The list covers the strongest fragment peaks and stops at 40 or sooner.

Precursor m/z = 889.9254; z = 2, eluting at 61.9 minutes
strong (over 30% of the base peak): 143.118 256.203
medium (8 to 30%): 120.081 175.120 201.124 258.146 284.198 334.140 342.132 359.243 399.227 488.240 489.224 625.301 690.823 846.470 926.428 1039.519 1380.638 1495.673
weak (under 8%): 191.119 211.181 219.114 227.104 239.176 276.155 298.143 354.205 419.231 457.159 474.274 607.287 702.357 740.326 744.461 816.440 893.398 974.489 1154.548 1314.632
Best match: (cam)-LLDPEDISVDHPDEK (0.70)
Assignments:
* 276.155 = y2+ +EK
* 488.240 = y4+ +PD
* 625.301 = y5+ +H
* 740.326 = y6+ +D
* 926.428 = y8+ +SV
* 1380.638 = y12+
* 690.823 = y12++
* 1495.673 = y13+ +D
* 284.198 = b2+ +(cam)-LL
* 399.227 = b3+ +D
* 258.146 = y2-H2O+
* 607.287 = y5-H2O+
* 143.118 = a1+
* 256.203 = a2+
* 201.124 = IS internal
* 227.104 = PE internal
* 342.132 = DPE internal
* 457.159 = DPED internal

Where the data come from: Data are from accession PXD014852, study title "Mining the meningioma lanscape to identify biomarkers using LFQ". The sample comes from Homo sapiens. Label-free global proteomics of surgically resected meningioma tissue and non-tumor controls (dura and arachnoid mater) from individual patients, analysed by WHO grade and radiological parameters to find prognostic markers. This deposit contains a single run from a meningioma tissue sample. Conditions of this sample: material: brain tumor tissue; clinical group: meningioma. Enzyme: trypsin. Acquisition details: instrument Q Exactive, fragmentation HCD.